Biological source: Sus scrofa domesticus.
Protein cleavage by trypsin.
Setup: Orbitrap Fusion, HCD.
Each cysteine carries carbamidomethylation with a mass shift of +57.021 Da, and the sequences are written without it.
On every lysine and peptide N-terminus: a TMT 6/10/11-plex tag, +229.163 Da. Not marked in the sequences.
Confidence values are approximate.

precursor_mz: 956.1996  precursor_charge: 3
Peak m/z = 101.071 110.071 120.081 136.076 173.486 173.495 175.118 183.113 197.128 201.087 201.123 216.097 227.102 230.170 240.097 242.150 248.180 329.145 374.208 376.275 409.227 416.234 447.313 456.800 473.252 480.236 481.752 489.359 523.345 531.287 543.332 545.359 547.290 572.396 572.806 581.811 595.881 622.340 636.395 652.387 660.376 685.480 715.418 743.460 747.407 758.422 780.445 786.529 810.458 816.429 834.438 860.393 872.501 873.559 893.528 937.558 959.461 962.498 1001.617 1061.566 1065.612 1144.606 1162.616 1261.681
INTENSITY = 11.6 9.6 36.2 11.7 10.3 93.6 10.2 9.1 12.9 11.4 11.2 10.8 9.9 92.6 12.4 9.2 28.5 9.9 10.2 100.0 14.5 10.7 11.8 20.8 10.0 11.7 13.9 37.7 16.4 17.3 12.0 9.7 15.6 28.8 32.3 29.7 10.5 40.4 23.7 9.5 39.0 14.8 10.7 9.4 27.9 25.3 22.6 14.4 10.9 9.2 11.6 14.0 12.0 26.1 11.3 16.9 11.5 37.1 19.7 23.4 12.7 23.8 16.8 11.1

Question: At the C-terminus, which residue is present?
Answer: That is lysine (K).

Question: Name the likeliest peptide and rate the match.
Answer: TSELSSQVTVVAEQLQSTIM(ox)LK (99%)

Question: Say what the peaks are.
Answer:
ion	m/z
y_1	376.275
intact tag	230.170
b_4	660.376
y_2	489.359
b_7	962.498
y_3-CH4SO	572.396
b_5	747.407
y_6-CH4SO	873.559
b_9-H2O	1144.606
y_3	636.395
b_8	1061.566
y_7-CH4SO	1001.617
y_6	937.558
b_9	1162.616
b_3	547.290
y_4-CH4SO	685.480
y_5-CH4SO	786.529
y_7	1065.612
b_6	834.438
imm. Q	101.071
b_10	1261.681
int. IM(ox)L	374.208
int. AEQ	329.145
b_6-H2O	816.429